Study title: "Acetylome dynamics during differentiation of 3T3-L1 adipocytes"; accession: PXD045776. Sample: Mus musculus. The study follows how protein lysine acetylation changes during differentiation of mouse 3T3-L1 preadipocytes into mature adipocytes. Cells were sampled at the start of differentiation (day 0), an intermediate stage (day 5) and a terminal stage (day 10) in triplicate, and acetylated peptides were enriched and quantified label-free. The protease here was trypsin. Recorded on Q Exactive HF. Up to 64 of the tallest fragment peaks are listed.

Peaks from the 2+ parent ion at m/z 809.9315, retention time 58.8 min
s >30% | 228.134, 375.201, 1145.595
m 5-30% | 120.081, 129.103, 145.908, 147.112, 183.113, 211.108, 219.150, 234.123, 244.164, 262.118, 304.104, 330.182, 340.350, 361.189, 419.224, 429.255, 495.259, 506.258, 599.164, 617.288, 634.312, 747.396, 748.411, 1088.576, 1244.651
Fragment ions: y1 +K at 147.112; y4 +TGN at 419.224; y5 +S at 506.258; y6 +Q at 634.312; y7 +L at 747.396; y10 +GNK[Acetyl] at 1088.576; y11 +G at 1145.595; y12 +V at 1244.651; b2 +IN at 228.134; b3 +F at 375.201; y1-H2O at 129.103; y6-NH3 at 617.288; b2-NH3 at 211.108; int. NF-CO at 234.123; int. NF at 262.118; immonium F at 120.081
Match: INFVGGNK[Acetyl]LQSTGNK
Probability: 99%
Mods: acetylation on K8 | Calculated mass: 1617.8475 Da | Precursor error: +0.6 ppm | Intensity explained: 76% | Cleavages seen: 9 of 14 | Protein match: Zinc finger RNA-binding protein (Zfr, O88532) | Location: 502-516 | Precursor neutral mass: 1617.848 Da | Order not fixed by the main ion series: I1-N2, G6-K8, T12-N14